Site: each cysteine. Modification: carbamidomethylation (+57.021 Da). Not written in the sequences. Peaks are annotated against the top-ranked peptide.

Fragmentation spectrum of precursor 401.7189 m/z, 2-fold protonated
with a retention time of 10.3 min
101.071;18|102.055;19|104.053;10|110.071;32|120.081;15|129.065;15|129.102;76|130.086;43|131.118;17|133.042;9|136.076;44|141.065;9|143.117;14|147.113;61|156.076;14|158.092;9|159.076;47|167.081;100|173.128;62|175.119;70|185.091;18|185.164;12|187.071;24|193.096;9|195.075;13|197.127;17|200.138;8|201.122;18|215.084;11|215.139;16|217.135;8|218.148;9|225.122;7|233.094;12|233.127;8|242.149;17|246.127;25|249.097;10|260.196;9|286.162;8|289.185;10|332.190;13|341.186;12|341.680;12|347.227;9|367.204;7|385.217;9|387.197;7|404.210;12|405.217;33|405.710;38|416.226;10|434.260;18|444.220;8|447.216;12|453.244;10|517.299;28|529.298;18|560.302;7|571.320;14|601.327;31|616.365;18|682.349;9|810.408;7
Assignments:
129.102,y1-H2O
147.113,y1
159.076,a2
130.086,y1-NH3
517.299,y5
187.071,b2
201.122,y2-NH3
616.365,y6
404.210,y4
289.185,y3
218.148,y2
200.138,y2-H2O
First choice: DAVIDAAK - secure, 99%
Mods: none; Chemical formula: C34H59N9O13; Precursor error: +0.0 ppm; Cleavages seen: 6 of 7; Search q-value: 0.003; Precursor neutral mass: 801.423 Da; Order taken from the database: D1-A2

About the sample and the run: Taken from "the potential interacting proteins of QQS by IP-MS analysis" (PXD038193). Taxonomy: Arabidopsis thaliana. Experimental condition: material: anthers; time: flower stage 12-15; genotype: QQS overexpression (35S:QQS-GFP); extract: anti-GFP immunoprecipitation. The digesting enzyme was trypsin. The spectra come from LTQ, and fragmentation was by HCD.